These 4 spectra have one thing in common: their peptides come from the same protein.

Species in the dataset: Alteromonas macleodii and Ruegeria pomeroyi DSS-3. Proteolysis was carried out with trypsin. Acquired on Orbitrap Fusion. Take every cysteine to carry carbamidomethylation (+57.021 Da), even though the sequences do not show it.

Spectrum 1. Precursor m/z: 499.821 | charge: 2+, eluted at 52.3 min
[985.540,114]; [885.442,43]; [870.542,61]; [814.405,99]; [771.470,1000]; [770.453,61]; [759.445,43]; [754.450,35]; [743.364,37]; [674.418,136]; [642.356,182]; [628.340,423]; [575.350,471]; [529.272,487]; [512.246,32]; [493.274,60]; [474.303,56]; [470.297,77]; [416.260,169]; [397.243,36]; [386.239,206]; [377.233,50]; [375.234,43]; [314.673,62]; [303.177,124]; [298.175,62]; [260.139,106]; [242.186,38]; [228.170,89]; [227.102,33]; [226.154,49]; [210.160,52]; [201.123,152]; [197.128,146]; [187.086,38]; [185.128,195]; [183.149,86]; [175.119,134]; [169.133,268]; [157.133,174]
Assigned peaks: 175.12 -> y(1) +R, 375.23 -> y(3) +LS, 474.30 -> y(4) +V, 575.35 -> y(5) +T, 674.42 -> y(6) +V, 771.47 -> y(7) +P, 386.24 -> y(7)(2+), 870.54 -> y(8) +V, 228.17 -> b(2) +KV, 754.45 -> y(7)-17, 377.23 -> y(7)-18(2+), 210.16 -> b(2)-18, 169.13 -> internal VP-28, 197.13 -> internal VP, 201.12 -> internal VT, 298.18 -> internal PVT, 397.24 -> internal VPVT
Plausible peptides:
1. KVPVTVLSR (prob. 0.99)
Another precursor seems to contribute: LAADPDGIAR, charge 2, m/z 499.77; its peaks: 185.13 -> b(2), 416.26 -> y(4), 628.34 -> y(6), 743.36 -> y(7), 814.41 -> y(8), 885.44 -> y(9)

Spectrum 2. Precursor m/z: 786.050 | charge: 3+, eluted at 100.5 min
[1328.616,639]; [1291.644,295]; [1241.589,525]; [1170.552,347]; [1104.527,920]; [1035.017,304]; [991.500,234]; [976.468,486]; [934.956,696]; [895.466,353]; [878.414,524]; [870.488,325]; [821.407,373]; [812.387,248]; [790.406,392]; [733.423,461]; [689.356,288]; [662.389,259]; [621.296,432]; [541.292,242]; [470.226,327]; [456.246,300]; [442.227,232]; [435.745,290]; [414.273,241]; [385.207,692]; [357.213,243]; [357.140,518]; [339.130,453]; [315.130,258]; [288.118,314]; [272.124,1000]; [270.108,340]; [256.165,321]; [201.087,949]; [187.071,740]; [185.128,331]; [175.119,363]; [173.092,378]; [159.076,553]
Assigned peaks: 175.12 -> y(1) +R, 689.36 -> y(6), 790.41 -> y(7) +T, 976.47 -> y(9) +GE, 1104.53 -> y(11) +GA, 1241.59 -> y(12) +H, 621.30 -> y(12)(2+), 1328.62 -> y(13) +S, 878.41 -> y(17)(2+), 934.96 -> y(18)(2+) +L, 991.50 -> y(19)(2+) +L, 1035.02 -> y(20)(2+) +S, 187.07 -> b(2) +DA, 288.12 -> b(3) +T, 812.39 -> y(16)-17(2+), 270.11 -> b(3)-18, 357.14 -> b(4)-18, 470.23 -> b(5)-18, 159.08 -> a(2), 173.09 -> internal AT, 185.13 -> internal AI, 315.13 -> internal DQA
Plausible peptides:
1. DATSLLDQAISHGAGETSAEQVR (prob. 0.99)
Another precursor seems to contribute: AEALALKDALANGSYHAFTGPLK, charge 3, m/z 786.75; its peaks: 201.09 -> b(2), 272.12 -> b(3), 385.21 -> b(4), 414.27 -> y(4), 456.25 -> b(5), 662.39 -> y(6), 733.42 -> y(7), 870.49 -> y(8), 1291.64 -> y(12)

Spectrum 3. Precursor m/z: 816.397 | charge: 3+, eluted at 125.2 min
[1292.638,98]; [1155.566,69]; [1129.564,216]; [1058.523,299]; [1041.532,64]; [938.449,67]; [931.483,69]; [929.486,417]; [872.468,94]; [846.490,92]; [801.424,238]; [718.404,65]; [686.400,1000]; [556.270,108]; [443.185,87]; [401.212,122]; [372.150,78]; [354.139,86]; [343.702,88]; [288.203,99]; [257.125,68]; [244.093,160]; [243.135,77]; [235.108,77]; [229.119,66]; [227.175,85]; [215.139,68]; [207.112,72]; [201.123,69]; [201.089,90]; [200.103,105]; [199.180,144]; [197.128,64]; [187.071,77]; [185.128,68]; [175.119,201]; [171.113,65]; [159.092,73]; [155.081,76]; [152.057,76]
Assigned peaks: 175.12 -> y(1) +R, 288.20 -> y(2) +L, 686.40 -> y(6), 343.70 -> y(6)(2+), 801.42 -> y(7) +D, 401.21 -> y(7)(2+), 872.47 -> y(8) +A, 929.49 -> y(9) +G, 1058.52 -> y(10) +E, 1129.56 -> y(11) +A, 1292.64 -> y(12) +Y, 244.09 -> b(3) +GDA, 372.15 -> b(5) +GA, 443.19 -> b(6) +A, 556.27 -> b(7) +L, 1155.57 -> b(13), 354.14 -> b(5)-18, 938.45 -> b(11)-18, 171.11 -> internal LG, 185.13 -> internal AL, 187.07 -> internal DA, 197.13 -> internal LT-18, 200.10 -> internal AQ, 207.11 -> internal YA-28, 215.14 -> internal LT, 235.11 -> internal YA, 243.14 -> internal EL, 257.13 -> internal GAQ
Plausible peptides:
1. GDAGAALTELGAQYAEGADPMAVLR (prob. 0.99)

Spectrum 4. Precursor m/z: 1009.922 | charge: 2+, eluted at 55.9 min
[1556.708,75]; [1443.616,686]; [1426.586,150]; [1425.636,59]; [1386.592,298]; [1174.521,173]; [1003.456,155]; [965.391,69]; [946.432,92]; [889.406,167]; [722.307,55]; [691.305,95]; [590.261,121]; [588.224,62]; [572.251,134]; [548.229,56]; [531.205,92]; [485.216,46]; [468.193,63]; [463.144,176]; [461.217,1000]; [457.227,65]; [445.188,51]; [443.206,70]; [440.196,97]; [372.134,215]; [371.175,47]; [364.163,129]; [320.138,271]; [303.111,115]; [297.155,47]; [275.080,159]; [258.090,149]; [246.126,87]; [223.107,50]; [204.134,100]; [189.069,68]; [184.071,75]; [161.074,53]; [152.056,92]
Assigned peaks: 204.13 -> y(2) +GK, 364.16 -> y(3) +C, 461.22 -> y(4) +P, 590.26 -> y(5) +E, 691.31 -> y(6) +T, 889.41 -> y(8) +PT, 946.43 -> y(9) +G, 1003.46 -> y(10) +G, 1174.52 -> y(12) +GN, 1386.59 -> y(14) +PD, 1443.62 -> y(15) +G, 722.31 -> y(15)(2+), 1556.71 -> y(16) +I, 189.07 -> b(2) +GM, 303.11 -> b(3) +N, 463.14 -> b(4) +C, 443.21 -> y(4)-18, 572.25 -> y(5)-18, 1426.59 -> y(15)-17, 161.07 -> a(2), 258.09 -> internal PC, 275.08 -> internal NC, 445.19 -> internal NCIG
Plausible peptides:
1. GMNCIGPDGNGGPTTEPCGK (prob. 0.99)

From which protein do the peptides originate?
DNA polymerase III subunit gamma/tau (dnaX, Q5LML3, Ruegeria pomeroyi).

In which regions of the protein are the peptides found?
GMNCIGPDGNGGPTTEPCGK (67-86), KVPVTVLSR (172-180), DATSLLDQAISHGAGETSAEQVR (227-249), GDAGAALTELGAQYAEGADPMAVLR (270-294).

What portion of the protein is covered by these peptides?
The covered part amounts to 77 of 583 residues (13%).